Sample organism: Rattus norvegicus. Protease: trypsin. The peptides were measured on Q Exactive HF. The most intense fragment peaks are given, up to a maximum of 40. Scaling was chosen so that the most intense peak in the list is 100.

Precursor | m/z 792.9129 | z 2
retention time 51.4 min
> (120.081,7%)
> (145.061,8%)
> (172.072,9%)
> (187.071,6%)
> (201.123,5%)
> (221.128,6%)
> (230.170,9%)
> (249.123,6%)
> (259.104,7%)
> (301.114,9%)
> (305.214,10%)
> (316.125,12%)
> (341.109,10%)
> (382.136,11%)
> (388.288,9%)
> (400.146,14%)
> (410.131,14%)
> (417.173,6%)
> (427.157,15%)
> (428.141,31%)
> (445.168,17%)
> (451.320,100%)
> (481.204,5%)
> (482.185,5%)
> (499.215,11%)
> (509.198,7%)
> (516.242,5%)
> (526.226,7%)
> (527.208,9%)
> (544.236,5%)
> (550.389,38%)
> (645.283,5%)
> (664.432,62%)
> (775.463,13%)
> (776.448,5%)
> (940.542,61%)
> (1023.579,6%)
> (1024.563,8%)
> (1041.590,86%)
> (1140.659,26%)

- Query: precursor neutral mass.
  From (m/z − 1.00728) × 2 we get 1583.811 Da.

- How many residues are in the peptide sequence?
  It has 12 residues.

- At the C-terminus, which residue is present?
  Residue: lysine (K).

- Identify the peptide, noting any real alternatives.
  1. SGNGEVTFENVK[TMTpro] (near certain, 99%)

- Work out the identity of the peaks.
  120.081 (imm. F); 145.061 (b2); 172.072 (internal GN); 187.071 (internal GE); 201.123 (internal VT); 221.128 (internal TF-CO); 249.123 (internal TF); 259.104 (b3); 301.114 (internal NGE); 305.214 (whole tag); 316.125 (b4); 417.173 (a5); 427.157 (b5-H2O); 428.141 (b5-NH3); 445.168 (b5); 451.320 (y1); 516.242 (a6); 526.226 (b6-H2O); 527.208 (b6-NH3); 544.236 (b6); 550.389 (y2); 645.283 (b7); 664.432 (y3); 775.463 (y4-H2O); 776.448 (y4-NH3); 940.542 (y5); 1023.579 (y6-H2O); 1024.563 (y6-NH3); 1041.590 (y6); 1140.659 (y7)

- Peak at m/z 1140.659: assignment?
  Identity of m/z 1140.659: y7 - the last 7 residues (VTFENVK), charge 1+.